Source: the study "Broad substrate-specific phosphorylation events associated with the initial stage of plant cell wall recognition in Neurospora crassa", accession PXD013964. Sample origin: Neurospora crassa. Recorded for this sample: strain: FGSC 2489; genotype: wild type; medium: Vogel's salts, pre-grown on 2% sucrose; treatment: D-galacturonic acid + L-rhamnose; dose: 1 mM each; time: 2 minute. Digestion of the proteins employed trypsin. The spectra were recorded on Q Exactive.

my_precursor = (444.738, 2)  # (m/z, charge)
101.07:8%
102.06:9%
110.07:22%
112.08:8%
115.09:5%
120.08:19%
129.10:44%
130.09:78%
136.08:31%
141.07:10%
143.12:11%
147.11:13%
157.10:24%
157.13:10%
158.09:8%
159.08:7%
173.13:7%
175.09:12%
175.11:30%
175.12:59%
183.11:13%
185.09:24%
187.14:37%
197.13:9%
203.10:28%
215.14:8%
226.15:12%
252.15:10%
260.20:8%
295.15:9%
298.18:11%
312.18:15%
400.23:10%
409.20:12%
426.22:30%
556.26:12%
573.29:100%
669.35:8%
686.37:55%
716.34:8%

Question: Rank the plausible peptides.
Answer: TTIFNHR
Confidence: 0.99

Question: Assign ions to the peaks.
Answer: 110.07 Imm-H; 120.08 Imm-F; 158.09 y1-NH3+; 175.11 a2+; 175.12 y1+; 185.09 b2-H2O+; 187.14 int TI-CO; 197.13 int TI-H2O; 203.10 b2+; 215.14 int TI; 295.15 y2-NH3+; 298.18 b3-H2O+; 312.18 y2+; 409.20 y3-NH3+; 426.22 y3+; 556.26 y4-NH3+; 573.29 y4+; 669.35 y5-NH3+; 686.37 y5+

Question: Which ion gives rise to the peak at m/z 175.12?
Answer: What appears at m/z 175.12 is y1+, namely the last residue (R), charge 1+.

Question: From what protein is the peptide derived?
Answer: Eukaryotic translation initiation factor 2A (NCU06099, Q7S5I8), residues 300 to 306.